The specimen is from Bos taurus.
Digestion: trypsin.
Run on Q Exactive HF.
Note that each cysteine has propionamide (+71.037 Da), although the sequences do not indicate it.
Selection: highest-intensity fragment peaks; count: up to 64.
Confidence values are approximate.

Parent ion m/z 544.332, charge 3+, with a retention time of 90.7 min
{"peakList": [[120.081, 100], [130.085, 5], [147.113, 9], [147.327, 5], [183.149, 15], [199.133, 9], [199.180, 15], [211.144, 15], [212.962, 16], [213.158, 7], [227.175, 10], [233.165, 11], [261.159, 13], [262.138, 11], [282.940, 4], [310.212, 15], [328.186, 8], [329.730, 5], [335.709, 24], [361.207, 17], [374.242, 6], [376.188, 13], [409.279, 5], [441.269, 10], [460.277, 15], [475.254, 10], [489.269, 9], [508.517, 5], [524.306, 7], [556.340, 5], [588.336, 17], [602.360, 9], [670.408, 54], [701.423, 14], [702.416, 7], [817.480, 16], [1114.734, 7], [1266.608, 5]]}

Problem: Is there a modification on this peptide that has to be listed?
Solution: None to report.

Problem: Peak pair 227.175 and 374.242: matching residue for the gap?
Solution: Gap of 147.067 observed, consistent with residue mass 147.068 for phenylalanine (F).

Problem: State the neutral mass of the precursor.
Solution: From (m/z − 1.00728) × 3 we get 1629.974 Da.

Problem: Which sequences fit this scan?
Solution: ILFLDVLFPLVVDK [very high]

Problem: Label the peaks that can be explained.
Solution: 120.081 (imm F) | 130.085 (y1-NH3) | 147.113 (y1) | 183.149 (int(PL-CO)) | 199.180 (a2) | 211.144 (int(PL)) | 213.158 (int(VL)) | 227.175 (b2) | 233.165 (int(LF-CO)) | 261.159 (int(LF)) | 262.138 (y2) | 310.212 (int(PLV)) | 328.186 (int(LDV)) | 335.709 (y6++) | 361.207 (y3) | 374.242 (b3) | 376.188 (int(FLD)) | 409.279 (int(PLVV)) | 441.269 (int(LDVL)) | 460.277 (y4) | 475.254 (int(FLDV)) | 489.269 (int(LFLD)) | 524.306 (int(PLVVD)) | 556.340 (y5-NH3) | 602.360 (b5) | 670.408 (y6) | 701.423 (b6) | 817.480 (y7)

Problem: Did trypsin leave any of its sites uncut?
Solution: No missed cleavages.

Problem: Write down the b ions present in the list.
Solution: b2, b3, b5 and b6.